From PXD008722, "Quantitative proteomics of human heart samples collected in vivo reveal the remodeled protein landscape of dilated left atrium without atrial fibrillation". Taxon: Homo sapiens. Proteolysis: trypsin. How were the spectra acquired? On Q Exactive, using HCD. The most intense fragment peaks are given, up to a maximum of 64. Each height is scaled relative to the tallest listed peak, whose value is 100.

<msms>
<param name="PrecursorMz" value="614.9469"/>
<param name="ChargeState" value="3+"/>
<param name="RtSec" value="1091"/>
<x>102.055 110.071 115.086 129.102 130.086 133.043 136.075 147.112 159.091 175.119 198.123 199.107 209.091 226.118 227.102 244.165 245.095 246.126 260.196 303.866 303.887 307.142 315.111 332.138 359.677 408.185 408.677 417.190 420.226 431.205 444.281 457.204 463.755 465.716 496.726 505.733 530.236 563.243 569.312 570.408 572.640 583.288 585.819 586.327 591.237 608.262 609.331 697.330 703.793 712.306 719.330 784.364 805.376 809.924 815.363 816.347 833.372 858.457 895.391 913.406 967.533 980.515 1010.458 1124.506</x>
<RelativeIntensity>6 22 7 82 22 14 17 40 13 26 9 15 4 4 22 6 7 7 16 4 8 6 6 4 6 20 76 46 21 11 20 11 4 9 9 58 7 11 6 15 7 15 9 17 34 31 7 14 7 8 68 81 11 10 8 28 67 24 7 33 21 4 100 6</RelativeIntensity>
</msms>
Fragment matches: none made
Peptide: unassigned
Measured neutral mass: 1841.819 Da